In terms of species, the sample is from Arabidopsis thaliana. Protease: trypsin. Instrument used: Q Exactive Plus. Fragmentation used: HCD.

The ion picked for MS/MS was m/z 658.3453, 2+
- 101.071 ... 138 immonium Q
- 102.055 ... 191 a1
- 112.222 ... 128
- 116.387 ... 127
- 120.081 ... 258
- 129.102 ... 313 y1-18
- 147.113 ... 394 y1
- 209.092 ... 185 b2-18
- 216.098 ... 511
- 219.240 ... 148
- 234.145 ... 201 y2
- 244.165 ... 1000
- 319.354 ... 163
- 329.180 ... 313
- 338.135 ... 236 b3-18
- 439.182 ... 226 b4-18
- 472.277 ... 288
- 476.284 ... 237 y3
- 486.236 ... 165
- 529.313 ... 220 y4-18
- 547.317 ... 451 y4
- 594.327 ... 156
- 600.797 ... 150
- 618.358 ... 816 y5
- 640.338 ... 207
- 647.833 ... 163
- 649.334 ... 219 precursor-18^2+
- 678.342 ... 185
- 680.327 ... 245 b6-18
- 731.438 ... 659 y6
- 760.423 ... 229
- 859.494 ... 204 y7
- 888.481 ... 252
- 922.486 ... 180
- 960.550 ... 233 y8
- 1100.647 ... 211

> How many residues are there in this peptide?
It has 11 residues.

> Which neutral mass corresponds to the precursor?
1314.676 Da, the result of (m/z minus 1.00728) times 2.

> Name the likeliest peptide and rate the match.
#1 EPETQLAAK(gg)SK [very high]

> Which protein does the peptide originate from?
Large ribosomal subunit protein uL22z (RPL17A, Q93VI3), residues 161 to 171 (other genes whose proteins hold it: 3).

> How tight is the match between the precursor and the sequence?
By calculation the m/z is 658.3462, which means an error of -1.4 ppm.